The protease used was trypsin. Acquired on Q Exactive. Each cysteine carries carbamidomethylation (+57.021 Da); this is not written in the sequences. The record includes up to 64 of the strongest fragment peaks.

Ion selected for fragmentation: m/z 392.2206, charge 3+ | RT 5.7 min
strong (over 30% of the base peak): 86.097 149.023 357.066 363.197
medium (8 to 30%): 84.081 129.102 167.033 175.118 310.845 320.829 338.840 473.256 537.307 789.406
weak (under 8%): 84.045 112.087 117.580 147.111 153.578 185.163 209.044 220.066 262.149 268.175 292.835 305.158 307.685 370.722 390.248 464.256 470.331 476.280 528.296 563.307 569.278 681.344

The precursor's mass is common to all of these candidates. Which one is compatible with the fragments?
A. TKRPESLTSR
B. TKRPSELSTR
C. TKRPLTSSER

Best fit: A
Series b and y, matched ions: 8 for A, 6 for B and 4 for C.

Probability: 0.99
Peak annotations:
ion	m/z
y_3	363.197
L/I immonium	86.097
y_1	175.118
y_8++	473.256
y_9++	537.307
K-NH3 immonium	84.081
y_7	789.406
y_2	262.149
E-H2O immonium	84.045
y_5	563.307
R-NH3 immonium	112.087
y_9-H2O++	528.296
y_4	476.280
y_8-H2O++	464.256